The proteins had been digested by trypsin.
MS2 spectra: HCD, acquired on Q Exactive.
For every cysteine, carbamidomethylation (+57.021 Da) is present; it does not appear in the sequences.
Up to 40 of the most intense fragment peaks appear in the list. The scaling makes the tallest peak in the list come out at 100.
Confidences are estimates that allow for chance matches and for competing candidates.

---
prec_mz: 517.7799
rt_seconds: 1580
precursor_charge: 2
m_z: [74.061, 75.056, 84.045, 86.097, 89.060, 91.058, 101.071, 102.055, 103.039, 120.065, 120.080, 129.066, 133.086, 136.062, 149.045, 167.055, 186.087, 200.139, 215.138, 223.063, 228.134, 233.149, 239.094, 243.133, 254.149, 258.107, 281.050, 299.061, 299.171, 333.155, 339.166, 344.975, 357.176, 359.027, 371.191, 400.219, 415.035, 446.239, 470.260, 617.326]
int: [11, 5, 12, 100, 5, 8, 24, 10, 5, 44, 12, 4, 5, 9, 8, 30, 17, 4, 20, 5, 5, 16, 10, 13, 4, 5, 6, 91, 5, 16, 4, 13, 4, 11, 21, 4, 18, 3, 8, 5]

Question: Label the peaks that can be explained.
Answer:
86.097  Imm-L/I
120.065  y1
101.071  Imm-Q
371.191  b3
215.138  a2
186.087  GQ internal
233.149  y2
333.155  FGQ internal
243.133  b2
84.045  Imm-E-H2O
120.080  Imm-F
74.061  Imm-T
102.055  y1-H2O
470.260  b4
228.134  QV internal
299.171  GQL internal
617.326  b5
258.107  EQ internal
339.166  EQV-H2O internal
200.139  QV-CO internal
357.176  EQV internal
400.219  y4-H2O
446.239  FGQL internal

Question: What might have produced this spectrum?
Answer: IEQVFGQLT (prob. 99%)

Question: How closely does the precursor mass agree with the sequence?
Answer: Theory gives m/z 517.7795; the error is then +0.8 ppm.

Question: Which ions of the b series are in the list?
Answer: b2, b3, b4 and b5.

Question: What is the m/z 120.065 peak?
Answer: m/z 120.065, ion y1, the last residue (T), charge 1+.

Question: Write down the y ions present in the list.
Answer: y1 and y2.